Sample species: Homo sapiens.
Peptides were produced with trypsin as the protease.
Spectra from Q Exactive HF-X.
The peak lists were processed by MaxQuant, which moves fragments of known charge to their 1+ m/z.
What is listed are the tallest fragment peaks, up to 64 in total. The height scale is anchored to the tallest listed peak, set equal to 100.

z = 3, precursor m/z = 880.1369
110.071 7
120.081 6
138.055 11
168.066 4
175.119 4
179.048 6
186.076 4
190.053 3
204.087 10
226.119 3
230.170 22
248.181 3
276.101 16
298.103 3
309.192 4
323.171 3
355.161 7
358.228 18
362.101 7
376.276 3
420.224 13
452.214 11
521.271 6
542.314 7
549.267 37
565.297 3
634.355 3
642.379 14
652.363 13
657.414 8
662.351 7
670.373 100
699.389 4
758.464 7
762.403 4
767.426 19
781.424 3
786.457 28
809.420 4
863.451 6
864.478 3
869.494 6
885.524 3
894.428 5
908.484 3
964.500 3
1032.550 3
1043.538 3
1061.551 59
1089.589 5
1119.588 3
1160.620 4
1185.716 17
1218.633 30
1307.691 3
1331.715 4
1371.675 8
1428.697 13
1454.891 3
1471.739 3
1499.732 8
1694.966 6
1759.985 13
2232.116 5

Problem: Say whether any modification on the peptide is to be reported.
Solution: Reportable modification: yes; a TMT 6/10/11-plex tag on the N-terminus, a TMT 6/10/11-plex tag on K16 and carbamidomethylation on C19.

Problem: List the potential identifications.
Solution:
#1 [+229.1629]-QPSQPPPQEIFVPTTK[+229.1629]EPC[+57.0215] (99%)

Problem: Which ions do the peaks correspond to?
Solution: 670.373 = b4, 1061.551 = y7, 549.267 = PPPQE internal, 1218.633 = b9, 786.457 = PTTK[+229.1629]E internal, 230.170 = tag ion, 767.426 = b5, 358.228 = b1, 276.101 = y2, 642.379 = a4, 420.224 = QPPP internal, 652.363 = b4-18, 452.214 = PPQE internal, 657.414 = PTTK[+229.1629] internal, 542.314 = b3, 662.351 = PPPQEI internal, 355.161 = PQE internal, 179.048 = y1, 120.081 = immonium F, 863.451 = y5, 1089.589 = b8, 1160.620 = y8, 762.403 = y4, 1331.715 = b10, 565.297 = PPQEI internal, 1307.691 = y9, 864.478 = b6, 1043.538 = y7-18, 323.171 = QPP internal, 964.500 = y6, 226.119 = QP internal

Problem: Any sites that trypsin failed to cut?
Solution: n = 1; after K16.